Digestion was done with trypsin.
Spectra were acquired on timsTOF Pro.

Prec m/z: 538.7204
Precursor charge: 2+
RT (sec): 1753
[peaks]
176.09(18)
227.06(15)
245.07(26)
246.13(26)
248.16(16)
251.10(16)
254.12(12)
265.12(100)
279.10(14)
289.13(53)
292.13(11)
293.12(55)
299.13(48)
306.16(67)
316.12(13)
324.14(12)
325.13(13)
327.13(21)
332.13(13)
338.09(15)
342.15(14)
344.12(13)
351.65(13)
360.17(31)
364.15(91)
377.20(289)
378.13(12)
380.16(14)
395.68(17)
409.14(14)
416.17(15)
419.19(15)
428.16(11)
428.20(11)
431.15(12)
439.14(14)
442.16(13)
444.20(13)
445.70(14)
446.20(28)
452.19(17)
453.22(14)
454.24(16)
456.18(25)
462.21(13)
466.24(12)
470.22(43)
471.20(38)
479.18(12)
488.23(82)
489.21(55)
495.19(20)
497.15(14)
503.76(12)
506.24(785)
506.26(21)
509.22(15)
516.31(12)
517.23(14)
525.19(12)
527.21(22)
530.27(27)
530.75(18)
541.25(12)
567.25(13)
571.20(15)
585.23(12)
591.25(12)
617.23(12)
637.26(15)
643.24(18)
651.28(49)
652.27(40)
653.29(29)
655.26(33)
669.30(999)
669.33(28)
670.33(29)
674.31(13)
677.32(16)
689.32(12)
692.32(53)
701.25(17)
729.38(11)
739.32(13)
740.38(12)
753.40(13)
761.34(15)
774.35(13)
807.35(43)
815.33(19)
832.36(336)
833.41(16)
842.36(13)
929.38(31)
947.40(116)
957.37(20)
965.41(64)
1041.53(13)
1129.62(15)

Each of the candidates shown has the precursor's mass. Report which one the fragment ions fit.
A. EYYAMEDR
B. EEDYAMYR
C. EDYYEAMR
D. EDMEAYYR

The peptide is EDYYEAMR (C).

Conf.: 99%
What each peak is: 227.06 (b2-H2O), 245.07 (b2), 289.13 (y2-NH3), 299.13 (int YY-CO), 306.16 (y2), 327.13 (int YY), 332.13 (int EAM), 360.17 (y3-NH3), 364.15 (int YEA), 377.20 (y3), 442.16 (int DYY), 456.18 (int YYE), 488.23 (y4-H2O), 489.21 (y4-NH3), 506.24 (y4), 527.21 (int YYEA), 571.20 (b4), 651.28 (y5-H2O), 652.27 (y5-NH3), 669.30 (y5), 815.33 (y6-NH3), 832.36 (y6), 929.38 (y7-H2O), 947.40 (y7)